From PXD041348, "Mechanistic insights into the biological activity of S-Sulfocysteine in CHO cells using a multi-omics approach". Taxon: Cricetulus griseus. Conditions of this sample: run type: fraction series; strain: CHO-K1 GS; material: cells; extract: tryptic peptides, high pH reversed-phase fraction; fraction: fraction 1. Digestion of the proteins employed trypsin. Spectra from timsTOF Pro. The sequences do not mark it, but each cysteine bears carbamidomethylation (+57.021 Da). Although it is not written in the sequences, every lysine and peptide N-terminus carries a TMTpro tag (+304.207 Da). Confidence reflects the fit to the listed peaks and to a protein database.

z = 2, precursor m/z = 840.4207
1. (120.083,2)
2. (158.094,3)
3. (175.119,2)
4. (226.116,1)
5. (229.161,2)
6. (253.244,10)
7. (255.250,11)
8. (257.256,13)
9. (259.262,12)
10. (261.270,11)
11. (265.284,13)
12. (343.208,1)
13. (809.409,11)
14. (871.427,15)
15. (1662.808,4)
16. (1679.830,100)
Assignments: 1679.83 -> parent, 871.43 -> y8, 809.41 -> b4, 158.09 -> y1-NH3, 175.12 -> y1, 120.08 -> Imm-F
Plausible peptides: {"FNQDPQAVDEGR": "toss-up, 60%"}
Neutral mass: 1678.827 Da